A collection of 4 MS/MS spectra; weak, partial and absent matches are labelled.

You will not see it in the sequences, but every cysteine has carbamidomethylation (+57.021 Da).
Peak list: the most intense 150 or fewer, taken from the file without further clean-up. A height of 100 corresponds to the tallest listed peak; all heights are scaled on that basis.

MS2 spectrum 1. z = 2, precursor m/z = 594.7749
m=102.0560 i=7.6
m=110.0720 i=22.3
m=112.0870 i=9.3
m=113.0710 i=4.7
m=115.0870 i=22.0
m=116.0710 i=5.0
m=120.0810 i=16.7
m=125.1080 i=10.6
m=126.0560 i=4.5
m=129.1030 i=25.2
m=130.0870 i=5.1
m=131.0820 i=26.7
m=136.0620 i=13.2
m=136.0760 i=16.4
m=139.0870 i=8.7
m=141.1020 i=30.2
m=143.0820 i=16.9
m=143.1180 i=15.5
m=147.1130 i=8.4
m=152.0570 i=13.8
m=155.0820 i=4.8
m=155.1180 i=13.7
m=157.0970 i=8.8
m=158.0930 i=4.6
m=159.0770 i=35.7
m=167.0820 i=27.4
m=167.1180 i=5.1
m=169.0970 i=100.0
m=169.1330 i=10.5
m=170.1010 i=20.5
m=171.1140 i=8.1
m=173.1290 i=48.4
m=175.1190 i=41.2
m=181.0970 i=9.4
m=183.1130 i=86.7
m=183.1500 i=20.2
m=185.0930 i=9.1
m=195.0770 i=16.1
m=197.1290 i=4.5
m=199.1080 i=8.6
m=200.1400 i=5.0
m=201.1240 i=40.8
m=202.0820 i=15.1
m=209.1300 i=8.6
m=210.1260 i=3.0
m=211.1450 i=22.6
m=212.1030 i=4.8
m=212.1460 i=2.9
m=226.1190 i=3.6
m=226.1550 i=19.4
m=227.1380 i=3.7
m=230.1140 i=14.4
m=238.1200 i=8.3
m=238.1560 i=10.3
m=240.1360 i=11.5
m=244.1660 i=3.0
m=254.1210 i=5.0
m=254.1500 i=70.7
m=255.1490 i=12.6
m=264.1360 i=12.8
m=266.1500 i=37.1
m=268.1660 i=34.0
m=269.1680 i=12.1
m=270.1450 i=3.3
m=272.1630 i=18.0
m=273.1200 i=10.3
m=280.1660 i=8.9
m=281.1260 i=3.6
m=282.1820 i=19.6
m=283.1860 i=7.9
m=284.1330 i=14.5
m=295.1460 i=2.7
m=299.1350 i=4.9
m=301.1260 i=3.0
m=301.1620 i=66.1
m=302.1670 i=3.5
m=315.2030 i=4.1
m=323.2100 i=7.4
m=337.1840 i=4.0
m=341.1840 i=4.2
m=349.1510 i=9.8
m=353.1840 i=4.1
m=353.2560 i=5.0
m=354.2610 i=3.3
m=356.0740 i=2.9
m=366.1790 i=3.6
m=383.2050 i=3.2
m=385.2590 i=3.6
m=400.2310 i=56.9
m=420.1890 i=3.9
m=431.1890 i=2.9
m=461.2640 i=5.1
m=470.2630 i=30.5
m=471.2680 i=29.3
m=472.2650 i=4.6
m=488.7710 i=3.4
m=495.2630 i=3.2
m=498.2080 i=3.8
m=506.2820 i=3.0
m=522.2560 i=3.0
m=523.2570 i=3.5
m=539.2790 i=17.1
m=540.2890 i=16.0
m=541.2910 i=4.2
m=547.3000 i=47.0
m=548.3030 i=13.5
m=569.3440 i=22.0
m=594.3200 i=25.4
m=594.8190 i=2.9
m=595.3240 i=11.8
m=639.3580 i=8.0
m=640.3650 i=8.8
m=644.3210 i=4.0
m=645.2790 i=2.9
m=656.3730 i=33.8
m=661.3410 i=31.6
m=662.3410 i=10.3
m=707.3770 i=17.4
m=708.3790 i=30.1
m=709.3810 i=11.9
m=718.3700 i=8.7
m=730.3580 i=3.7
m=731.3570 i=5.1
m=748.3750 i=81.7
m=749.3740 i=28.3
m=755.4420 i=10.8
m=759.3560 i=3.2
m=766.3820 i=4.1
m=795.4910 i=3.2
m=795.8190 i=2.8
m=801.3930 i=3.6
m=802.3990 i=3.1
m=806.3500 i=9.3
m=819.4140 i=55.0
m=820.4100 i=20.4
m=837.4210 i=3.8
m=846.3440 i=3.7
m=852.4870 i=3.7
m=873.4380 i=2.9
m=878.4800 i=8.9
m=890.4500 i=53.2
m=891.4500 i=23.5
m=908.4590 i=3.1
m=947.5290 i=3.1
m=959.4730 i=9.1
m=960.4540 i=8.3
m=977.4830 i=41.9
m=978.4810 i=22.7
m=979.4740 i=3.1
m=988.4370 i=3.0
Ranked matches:
1. LSAASNFVGS(ph)R [0.99]
Mass error: +1.4 ppm; Explained intensity: 49%; Taxon: Neurospora crassa; Peptide ends: one end was not made by the enzyme; Residues whose order the peaks leave open: L1-S2, S5-N6, V8-S10
Fragment matches: imm R-NH3 112.0870, int AA-CO 115.0870, imm F 120.0810, int VG-CO 129.1030, int SA-CO 131.0820, int AA 143.0820, int VG 157.0970, y1-NH3 158.0930, int SA 159.0770, a2 173.1290, y1 175.1190, b2-H2O 183.1130, b2 201.1240, int SN 202.0820, int SAA-H2O 212.1030, int SAA 230.1140, a3 244.1660, b3-H2O 254.1500, b3 272.1630, int ASN 273.1200, y3-H3PO4 301.1620, y3-H3PO4 isotope 302.1670, int SNF 349.1510, y4-H3PO4 400.2310, int ASNF 420.1890, y4 498.2080, y5-H3PO4 547.3000, y5-H3PO4 isotope 548.3030, y5 645.2790, y6-H3PO4 661.3410, y6-H3PO4 isotope 662.3410, y7-H3PO4 748.3750, y7-H3PO4 isotope 749.3740, y8-H3PO4 819.4140, y8-H3PO4 isotope 820.4100, y7 846.3440, y9-H3PO4 890.4500, y9-H3PO4 isotope 891.4500, y10-H3PO4 977.4830, y10-H3PO4 isotope 978.4810, y9 988.4370

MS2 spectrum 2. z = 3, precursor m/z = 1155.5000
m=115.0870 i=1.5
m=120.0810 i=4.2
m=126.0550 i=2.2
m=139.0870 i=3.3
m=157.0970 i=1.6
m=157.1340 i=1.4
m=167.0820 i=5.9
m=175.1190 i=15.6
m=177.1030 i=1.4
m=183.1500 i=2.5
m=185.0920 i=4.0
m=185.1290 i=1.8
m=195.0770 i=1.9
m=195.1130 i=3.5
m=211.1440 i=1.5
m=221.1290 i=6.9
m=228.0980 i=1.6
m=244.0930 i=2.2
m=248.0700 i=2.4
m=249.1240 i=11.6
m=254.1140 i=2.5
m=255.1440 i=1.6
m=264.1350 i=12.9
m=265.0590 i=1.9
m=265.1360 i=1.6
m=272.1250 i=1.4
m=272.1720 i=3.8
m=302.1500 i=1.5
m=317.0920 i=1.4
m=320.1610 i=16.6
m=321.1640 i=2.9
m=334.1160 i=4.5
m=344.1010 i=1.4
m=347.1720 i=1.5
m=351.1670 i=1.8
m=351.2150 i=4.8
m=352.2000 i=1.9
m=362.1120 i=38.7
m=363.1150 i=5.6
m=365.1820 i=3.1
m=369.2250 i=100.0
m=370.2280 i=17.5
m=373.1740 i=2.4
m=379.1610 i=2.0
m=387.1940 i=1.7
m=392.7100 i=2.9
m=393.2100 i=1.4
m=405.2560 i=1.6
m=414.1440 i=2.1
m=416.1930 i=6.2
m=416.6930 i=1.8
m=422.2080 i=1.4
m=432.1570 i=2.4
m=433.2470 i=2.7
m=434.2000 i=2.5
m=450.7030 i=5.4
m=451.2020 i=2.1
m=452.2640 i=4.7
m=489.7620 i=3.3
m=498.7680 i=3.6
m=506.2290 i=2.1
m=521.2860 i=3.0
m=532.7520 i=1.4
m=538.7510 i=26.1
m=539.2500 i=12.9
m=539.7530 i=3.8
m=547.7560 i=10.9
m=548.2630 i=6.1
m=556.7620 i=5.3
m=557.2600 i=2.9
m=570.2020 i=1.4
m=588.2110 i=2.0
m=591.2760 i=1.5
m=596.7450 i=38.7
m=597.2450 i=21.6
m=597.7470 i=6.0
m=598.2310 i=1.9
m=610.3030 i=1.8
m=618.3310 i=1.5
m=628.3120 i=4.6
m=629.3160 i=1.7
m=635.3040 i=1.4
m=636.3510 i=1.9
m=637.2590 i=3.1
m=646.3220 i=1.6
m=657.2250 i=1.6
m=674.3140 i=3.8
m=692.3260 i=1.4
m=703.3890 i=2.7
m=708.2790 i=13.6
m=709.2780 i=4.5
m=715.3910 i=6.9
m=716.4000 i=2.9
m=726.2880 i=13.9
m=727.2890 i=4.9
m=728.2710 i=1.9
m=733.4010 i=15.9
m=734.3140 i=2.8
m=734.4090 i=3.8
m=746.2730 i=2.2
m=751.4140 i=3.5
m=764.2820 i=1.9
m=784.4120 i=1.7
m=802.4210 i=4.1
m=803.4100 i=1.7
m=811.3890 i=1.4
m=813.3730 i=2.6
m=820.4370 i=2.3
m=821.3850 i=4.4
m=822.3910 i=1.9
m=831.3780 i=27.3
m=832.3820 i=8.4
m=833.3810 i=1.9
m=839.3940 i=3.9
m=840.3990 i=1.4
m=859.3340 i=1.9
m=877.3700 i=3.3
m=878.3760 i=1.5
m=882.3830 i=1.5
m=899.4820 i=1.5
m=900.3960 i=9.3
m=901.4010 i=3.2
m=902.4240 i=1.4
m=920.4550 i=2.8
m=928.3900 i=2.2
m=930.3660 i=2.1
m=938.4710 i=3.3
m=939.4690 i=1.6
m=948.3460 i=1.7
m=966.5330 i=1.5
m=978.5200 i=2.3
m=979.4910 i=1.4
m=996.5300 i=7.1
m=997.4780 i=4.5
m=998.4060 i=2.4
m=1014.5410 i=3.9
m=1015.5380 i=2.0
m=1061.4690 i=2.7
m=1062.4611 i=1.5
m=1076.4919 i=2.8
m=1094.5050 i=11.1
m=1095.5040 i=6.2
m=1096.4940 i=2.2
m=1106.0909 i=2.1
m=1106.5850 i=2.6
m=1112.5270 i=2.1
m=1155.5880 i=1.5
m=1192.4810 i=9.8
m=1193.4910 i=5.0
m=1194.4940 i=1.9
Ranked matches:
1. TFALSDGFVGTDPSPSSCSSSALPPS(ph)PPST(ph)PPR with an M+1 precursor [0.80]
2. TFALSDGFVGTDPSPSSCSSSALPPS(ph)PPS(ph)TPPR with an M+1 precursor [0.05]
The peaks do not settle the modification site.
Taxon: Neurospora crassa
Fragment matches under the best match: imm F 120.0810, int VG 157.0970, int AL-CO 157.1340, int PS-H2O 167.0820, y1 175.1190, int LP-CO 183.1500, int PS 185.0920, int AL 185.1290, int PP 195.1130, int LP 211.1440, a2 221.1290, int SC 248.0700, b2 249.1240, int SPS-H2O 254.1140, y2-NH3 255.1440, int PS(ph) 265.0590, int SPS 272.1250, y2 272.1720, b3-H2O 302.1500, b3 320.1610, b3 isotope 321.1640, int PPS(ph)-H2O 344.1010, y3-H2O 351.2150, y3-NH3 352.2000, int PPS(ph) 362.1120, int PPS(ph) isotope 363.1150, y3 369.2250, y3 isotope 370.2280, int LSDG 373.1740, y7++ 416.1930, y7++ isotope 416.6930, int PSSC 432.1570, b4 433.2470, y8-H3PO4++ 450.7030, y8-H3PO4++ isotope 451.2020, y4-H3PO4 452.2640, y10-H3PO4++ 547.7560, y10-H3PO4++ isotope 548.2630, y10++ 596.7450, y10++ isotope 597.2450, y10++ 2nd isotope 597.7470, b6 635.3040, y6-H3PO4 636.3510, b7-H2O 674.3140, b7 692.3260, y7-H3PO4 733.4010, y7-H3PO4 isotope 734.4090, y7-H2O 813.3730, b8-H2O 821.3850, b8-H2O isotope 822.3910, y7 831.3780, y7 isotope 832.3820, y7 2nd isotope 833.3810, b8 839.3940, b8 isotope 840.3990, y8-H3PO4 900.3960, y8-H3PO4 isotope 901.4010, b9-H2O 920.4550, b9 938.4710, b9 isotope 939.4690, y10-H3PO4 1094.5050, y10-H3PO4 isotope 1095.5040, y10 1192.4810, y10 isotope 1193.4910, y10 2nd isotope 1194.4940

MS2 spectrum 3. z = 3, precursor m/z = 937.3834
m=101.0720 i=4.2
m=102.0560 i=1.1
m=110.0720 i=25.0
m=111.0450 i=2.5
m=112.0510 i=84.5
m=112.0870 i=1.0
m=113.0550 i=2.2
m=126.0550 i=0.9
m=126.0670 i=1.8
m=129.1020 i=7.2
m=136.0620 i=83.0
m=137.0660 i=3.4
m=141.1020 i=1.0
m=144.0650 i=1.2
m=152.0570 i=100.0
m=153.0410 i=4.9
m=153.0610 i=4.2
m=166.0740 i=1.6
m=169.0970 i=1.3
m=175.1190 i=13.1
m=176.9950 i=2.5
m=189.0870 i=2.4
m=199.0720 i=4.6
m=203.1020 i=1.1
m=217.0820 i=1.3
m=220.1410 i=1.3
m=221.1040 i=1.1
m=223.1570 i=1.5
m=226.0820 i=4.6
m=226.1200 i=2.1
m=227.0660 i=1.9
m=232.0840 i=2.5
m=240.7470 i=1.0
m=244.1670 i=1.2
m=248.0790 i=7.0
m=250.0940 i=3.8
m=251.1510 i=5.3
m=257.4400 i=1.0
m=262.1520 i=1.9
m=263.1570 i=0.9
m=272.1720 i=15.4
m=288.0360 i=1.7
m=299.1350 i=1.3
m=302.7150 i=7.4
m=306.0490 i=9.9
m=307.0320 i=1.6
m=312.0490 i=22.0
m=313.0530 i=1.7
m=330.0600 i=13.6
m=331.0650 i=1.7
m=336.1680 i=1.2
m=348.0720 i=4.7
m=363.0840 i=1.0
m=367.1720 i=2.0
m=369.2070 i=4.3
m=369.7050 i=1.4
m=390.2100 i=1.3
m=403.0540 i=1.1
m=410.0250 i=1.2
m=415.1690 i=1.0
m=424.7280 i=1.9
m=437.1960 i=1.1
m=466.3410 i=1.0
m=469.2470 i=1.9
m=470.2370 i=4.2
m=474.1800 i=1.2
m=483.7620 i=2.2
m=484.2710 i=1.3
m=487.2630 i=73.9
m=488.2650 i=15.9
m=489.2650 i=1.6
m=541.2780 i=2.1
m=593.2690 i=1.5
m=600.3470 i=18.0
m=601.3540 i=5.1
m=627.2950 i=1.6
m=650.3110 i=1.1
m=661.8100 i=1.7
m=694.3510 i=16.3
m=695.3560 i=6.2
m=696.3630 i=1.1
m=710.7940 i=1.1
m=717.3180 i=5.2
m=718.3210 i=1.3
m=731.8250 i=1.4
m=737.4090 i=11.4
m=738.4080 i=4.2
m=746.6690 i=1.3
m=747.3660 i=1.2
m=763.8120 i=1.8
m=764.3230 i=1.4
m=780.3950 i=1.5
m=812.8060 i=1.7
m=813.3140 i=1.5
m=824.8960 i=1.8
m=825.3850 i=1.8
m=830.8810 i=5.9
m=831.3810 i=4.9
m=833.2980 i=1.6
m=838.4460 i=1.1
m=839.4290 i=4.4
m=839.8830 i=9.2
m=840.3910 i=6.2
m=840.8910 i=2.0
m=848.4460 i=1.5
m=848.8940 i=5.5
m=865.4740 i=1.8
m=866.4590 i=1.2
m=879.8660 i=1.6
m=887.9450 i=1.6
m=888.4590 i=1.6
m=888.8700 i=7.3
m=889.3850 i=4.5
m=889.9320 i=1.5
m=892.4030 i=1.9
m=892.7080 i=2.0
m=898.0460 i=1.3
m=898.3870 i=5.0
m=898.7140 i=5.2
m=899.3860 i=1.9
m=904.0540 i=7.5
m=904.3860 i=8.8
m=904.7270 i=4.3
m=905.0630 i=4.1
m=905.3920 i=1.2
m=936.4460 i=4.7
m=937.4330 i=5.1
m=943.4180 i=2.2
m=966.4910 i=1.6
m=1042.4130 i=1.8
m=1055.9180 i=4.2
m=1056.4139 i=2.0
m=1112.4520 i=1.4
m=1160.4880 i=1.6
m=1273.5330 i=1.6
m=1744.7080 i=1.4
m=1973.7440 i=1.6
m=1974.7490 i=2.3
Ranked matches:
1. DTQESRPESENDS(ph)GDDTQHLPQSR with an M+2 precursor [0.99]
Explained intensity: 32%; Taxon: Neurospora crassa; Residues whose order the peaks leave open: D1-T2, Q3-E4, S5-R6, P7-E8, S9-N11, G14-D15
Fragment matches: imm Q 101.0720, imm E 102.0560, imm H 110.0720, imm R-NH3 112.0870, y1 175.1190, a2 189.0870, b2-H2O 199.0720, b2 217.0820, y2 262.1520, int TQH 367.1720, y6++ 369.2070, y6++ isotope 369.7050, y3 390.2100, y7-NH3++ 424.7280, y4-H2O 469.2470, y4-NH3 470.2370, b4 474.1800, y8++ 483.7620, y4 487.2630, y4 isotope 488.2650, y4 2nd isotope 489.2650, y9++ 541.2780, y5 600.3470, y5 isotope 601.3540, y11++ 627.2950, y12-H3PO4++ 661.8100, y12++ 710.7940, b6 717.3180, b6 isotope 718.3210, y6 737.4090, y6 isotope 738.4080, y7-NH3 848.4460, y7 865.4740, p-H3PO4+++ 904.0540, p-H3PO4+++ isotope 904.3860, p-H3PO4+++ 2nd isotope 904.7270, p-H3PO4+++ 3rd isotope 905.0630, b8 943.4180, b19-H3PO4++ 1055.9180, b19-H3PO4++ isotope 1056.4139, b20-H3PO4++ 1112.4520, b11 1273.5330, b18-H3PO4 1973.7440, b18-H3PO4 isotope 1974.7490

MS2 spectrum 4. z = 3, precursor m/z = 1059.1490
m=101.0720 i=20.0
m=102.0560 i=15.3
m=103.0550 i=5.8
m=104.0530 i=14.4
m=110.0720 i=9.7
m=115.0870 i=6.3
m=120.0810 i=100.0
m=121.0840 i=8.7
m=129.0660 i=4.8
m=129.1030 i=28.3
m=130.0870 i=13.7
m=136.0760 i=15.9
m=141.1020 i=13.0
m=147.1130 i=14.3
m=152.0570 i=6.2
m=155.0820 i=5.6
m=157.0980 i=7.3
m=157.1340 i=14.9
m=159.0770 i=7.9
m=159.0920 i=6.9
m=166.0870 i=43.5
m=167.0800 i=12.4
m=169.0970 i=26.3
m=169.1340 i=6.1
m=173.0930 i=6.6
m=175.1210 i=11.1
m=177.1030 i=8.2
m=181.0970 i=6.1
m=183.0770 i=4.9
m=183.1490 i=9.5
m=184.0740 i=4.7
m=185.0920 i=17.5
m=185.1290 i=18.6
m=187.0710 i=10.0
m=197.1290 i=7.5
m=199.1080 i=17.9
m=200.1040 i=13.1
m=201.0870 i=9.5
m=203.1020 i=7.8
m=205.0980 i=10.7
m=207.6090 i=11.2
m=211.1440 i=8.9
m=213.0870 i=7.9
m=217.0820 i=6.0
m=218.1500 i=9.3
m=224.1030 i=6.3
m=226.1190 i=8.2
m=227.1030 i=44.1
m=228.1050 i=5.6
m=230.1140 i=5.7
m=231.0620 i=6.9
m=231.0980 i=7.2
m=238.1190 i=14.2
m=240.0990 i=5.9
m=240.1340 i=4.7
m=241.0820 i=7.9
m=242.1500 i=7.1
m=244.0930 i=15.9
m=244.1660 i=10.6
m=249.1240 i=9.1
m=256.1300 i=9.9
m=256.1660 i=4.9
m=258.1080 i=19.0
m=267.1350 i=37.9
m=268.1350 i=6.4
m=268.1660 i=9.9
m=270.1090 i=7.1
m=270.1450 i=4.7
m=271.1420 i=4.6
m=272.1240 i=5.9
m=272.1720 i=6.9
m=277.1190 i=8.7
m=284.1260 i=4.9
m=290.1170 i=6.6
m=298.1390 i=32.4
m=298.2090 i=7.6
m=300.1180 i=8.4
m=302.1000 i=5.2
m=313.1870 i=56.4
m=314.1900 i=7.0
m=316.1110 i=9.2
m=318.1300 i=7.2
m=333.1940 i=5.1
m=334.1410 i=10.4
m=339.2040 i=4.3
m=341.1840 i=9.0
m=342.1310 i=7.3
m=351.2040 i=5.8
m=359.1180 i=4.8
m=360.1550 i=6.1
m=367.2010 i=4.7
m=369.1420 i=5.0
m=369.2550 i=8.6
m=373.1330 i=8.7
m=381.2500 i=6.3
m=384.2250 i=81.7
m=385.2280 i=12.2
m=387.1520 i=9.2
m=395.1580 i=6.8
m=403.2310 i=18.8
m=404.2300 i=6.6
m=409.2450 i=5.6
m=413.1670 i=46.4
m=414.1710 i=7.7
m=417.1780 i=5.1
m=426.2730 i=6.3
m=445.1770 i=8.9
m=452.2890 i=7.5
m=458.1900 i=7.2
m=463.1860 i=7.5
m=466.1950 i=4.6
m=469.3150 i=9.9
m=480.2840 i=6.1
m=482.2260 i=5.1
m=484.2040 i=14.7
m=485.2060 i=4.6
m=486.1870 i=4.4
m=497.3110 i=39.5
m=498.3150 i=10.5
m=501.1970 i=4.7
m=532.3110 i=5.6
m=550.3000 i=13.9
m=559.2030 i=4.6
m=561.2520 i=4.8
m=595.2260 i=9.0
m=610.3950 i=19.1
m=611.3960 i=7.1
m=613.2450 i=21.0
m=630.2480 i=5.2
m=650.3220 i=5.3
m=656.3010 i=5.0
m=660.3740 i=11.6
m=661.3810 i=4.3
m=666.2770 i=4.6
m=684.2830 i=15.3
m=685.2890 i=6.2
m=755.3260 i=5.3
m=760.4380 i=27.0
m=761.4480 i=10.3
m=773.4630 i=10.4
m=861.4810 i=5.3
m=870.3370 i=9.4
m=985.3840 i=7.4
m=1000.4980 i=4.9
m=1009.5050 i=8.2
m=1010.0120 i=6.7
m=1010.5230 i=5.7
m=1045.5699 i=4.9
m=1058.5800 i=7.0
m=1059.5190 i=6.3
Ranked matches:
1. AIQAILYSTEEGFEIPEADAEAADDQETF with an M+2 precursor [0.85]
Explained intensity: 44%; Taxon: Neurospora crassa; Residues whose order the peaks leave open: A1-I2, S8-E27
Fragment matches: imm Q 101.0720, imm E 102.0560, imm F 120.0810, imm F isotope 121.0840, imm Y 136.0760, a2 157.1340, y1 166.0870, b2 185.1290, y2-H2O 249.1240, int ADA 258.1080, y2 267.1350, int AEA 272.1240, int PEA 298.1390, int STE-H2O 300.1180, int ADD 302.1000, b3 313.1870, b3 isotope 314.1900, int STE 318.1300, int EGF 334.1410, b4-NH3 367.2010, b4 384.2250, b4 isotope 385.2280, int EADA 387.1520, int PEAD 413.1670, int PEAD isotope 414.1710, int IQAI 426.2730, int EEGF 463.1860, a5 469.3150, b5-NH3 480.2840, int PEADA 484.2040, int PEADA isotope 485.2060, b5 497.3110, b5 isotope 498.3150, b6 610.3950, b6 isotope 611.3960, int PEADAE 613.2450, b7 773.4630

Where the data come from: Derived from Neurospora crassa. Proteolytic enzyme: trypsin. The data come from Q Exactive.